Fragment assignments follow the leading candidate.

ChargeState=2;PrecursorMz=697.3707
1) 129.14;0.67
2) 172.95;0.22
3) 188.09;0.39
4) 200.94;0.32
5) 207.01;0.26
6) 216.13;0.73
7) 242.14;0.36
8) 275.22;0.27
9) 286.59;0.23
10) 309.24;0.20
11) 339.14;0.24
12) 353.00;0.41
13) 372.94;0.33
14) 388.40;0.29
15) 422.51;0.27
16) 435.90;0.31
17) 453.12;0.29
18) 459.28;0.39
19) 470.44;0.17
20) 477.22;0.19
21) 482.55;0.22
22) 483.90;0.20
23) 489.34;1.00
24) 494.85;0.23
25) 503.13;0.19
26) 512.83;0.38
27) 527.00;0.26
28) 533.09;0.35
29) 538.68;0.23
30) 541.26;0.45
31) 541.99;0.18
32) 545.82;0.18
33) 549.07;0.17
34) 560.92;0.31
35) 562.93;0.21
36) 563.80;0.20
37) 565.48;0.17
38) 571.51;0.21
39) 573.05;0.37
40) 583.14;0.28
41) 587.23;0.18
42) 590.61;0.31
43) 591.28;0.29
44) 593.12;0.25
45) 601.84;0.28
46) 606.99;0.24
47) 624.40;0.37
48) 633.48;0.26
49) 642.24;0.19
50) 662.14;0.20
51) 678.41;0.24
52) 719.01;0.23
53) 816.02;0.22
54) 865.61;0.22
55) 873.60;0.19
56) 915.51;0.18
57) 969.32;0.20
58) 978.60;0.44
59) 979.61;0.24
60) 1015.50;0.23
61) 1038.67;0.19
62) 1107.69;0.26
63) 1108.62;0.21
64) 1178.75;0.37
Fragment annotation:
y9++ 633.48
b2 242.14
b4 541.26
b7-H3PO4 865.61
b8-H3PO4 978.60
b9-H3PO4 1107.69
b8-H3PO4 isotope 979.61
b9-H3PO4 isotope 1108.62
Best candidate: KIEK[Acetyl]QIT[Phospho]LEK[Acetyl] (90%) or TNAENEFVTIKK (5%)
Another sequence also explains some of the peaks.
Mods: acetylation on K4, phosphorylation on T7 and acetylation on K10
Chemical formula: C59H105N14O22P
Monoisotopic mass: 1392.7265 Da
Mass error: +0.2 ppm
Share of listed intensity explained: 13%
Cleavages seen: 3 of 9
Order taken from the database: E3-K4, Q5-K10

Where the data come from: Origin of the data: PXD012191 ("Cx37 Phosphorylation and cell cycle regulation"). Derived from Mus musculus. Cx37 immunoprecipitated (anti-V5 or anti-Cx37), SDS-PAGE, Coomassie band excised, in-gel trypsin digestion, C18 desalting; nanoLC on 50 cm EASY-Spray C18, positive ESI, Orbitrap Fusion Lumos MS/MS. The sample: strain: iRin37-WT (rat insulinoma cell line); material: cells, immunoprecipitated Cx37 gel band; genotype: doxycycline-inducible wild type Cx37; time: 24 h doxycycline induction; extract: Cx37 immunoprecipitation, in-gel trypsin digest. The peptides were measured on Orbitrap Fusion Lumos. Expect fragment mass errors of up to 0.5 m/z.